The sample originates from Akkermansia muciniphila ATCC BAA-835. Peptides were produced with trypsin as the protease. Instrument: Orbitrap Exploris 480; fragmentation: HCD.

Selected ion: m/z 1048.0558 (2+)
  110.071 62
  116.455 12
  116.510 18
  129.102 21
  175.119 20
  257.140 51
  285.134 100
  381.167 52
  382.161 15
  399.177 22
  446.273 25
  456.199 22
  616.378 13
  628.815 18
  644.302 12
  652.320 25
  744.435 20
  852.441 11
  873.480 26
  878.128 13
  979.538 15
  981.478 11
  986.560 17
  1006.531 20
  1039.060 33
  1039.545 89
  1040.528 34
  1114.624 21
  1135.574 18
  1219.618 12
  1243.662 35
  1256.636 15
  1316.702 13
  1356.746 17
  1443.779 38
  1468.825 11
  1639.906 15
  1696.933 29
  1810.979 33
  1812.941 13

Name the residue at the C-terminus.
R, arginine.

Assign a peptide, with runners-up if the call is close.
  HFNGPVSLEQIEQAVSLAR (99%)

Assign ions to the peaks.
285.134 (b(2)); 1039.545 (parent-NH3^2); 110.071 (imm H); 381.167 (b(3)-H2O); 257.140 (a(2)); 1443.779 (y(13)); 1243.662 (y(11)); 1810.979 (y(17)); 1696.933 (y(16)); 873.480 (y(8)); 446.273 (y(4)); 652.320 (b(6)); 399.177 (b(3)); 456.199 (b(4)); 1114.624 (y(10)); 175.119 (y(1)); 744.435 (y(7)); 986.560 (y(9)); 1356.746 (y(12)); 1639.906 (y(15)); 616.378 (y(6)); 981.478 (b(9)); 852.441 (b(8))

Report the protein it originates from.
Nitroreductase (Amuc_2097, B2UPM8), residues 175 to 193.